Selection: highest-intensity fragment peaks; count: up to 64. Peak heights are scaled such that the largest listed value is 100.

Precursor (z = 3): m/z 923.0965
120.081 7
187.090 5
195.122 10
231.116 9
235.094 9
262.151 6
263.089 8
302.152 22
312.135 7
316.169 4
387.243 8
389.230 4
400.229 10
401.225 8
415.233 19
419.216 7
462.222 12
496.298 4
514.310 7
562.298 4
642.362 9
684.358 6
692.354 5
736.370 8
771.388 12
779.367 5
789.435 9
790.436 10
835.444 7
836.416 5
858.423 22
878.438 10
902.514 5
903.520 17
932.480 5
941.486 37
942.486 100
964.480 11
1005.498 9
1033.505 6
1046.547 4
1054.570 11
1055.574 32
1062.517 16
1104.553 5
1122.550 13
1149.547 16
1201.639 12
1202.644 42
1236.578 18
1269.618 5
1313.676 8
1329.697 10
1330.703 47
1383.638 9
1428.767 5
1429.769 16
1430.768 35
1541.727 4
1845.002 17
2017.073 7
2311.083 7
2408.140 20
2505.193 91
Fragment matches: immonium F (120.08) | a2 (235.09) | b2 (263.09) | internal ALM (316.17) | y4 (496.30) | y6 (684.36) | y7 (771.39) | y8 (858.42) | y9 (1005.50) | y10 (1062.52) | y11 (1149.55) | y12 (1236.58) | y13 (1383.64) | y15 (1541.73) | y22 (2311.08) | y23 (2408.14) | y24 (2505.19)
Sequences that fit:
- MMPPPALMEVESAFSSGFSSGMHALR: firm
Modified residues: none; Molecular formula: C120H187N31O36S4; Calculated mass: 2766.2638 Da; Error: +1.4 ppm; Explained intensity: 28%; Cleavages seen: 13 of 25; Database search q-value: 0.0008; Protein match: DUF306 domain-containing protein (Tb05.3C6.250, Q582D9); Residues: 89-114; Neutral mass: 2766.268 Da; Residues the ladder does not order: P5-E11, S12-A13, G21-M22, H23-R26

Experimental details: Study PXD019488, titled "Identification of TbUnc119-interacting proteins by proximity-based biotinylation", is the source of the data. The sample was obtained from Trypanosoma brucei. Experimental condition: strain: procyclic form; material: cells; genotype: N-terminal BioID2 fusion of TbUnc119 (3HA-BioID2-TbUnc119), cumate-inducible; treatment: proximity biotinylation bait: TbUnc119; extract: streptavidin affinity-purified biotinylated proteins, on-bead trypsin digest. Digestion enzyme: trypsin. Analysis was carried out on TripleTOF 5600.